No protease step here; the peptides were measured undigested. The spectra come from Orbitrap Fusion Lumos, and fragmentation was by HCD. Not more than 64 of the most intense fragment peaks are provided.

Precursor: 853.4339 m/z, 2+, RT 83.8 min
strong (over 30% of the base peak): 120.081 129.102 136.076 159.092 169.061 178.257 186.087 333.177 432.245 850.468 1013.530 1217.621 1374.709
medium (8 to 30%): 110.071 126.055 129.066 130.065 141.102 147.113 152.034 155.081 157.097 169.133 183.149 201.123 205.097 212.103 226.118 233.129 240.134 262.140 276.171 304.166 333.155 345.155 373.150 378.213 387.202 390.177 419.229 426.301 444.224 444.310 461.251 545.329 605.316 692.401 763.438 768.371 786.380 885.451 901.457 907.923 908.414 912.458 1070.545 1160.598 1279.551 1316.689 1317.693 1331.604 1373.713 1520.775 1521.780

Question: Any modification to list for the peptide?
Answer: The answer is no.

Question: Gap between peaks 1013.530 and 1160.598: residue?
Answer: Between the peaks lies a gap of 147.068, matching phenylalanine (F), for which the residue mass is 147.068.

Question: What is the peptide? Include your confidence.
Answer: {"GQFGVGFYSAFLVADK": "99%"}

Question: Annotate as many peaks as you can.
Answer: 1217.621 y11, 186.087 b2, 129.102 y1-H2O, 120.081 F immonium, 136.076 Y immonium, 1013.530 y9, 169.061 b2-NH3, 432.245 y4, 850.468 y8, 333.177 y3, 545.329 y5, 1160.598 y10, 692.401 y6, 373.150 b4-NH3, 205.097 internal FG, 390.177 b4, 763.438 y7, 333.155 b3, 304.166 internal FGV, 1317.693 y12 isotope, 147.113 y1, 1316.689 y12, 262.140 y2, 157.097 internal GV, 1521.780 y14 isotope, 1520.775 y14, 419.229 internal SAFL

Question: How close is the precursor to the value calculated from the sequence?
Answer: Referenced to the computed m/z of 853.4329, the error is +1.2 ppm.

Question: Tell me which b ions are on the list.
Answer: b2, b3 and b4.

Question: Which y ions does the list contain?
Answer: y1, y2, y3, y4, y5, y6, y7, y8, y9, y10, y11, y12 and y14.

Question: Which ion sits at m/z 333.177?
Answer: At m/z 333.177 the ion is y3, which denotes the last 3 residues (ADK), charge 1+.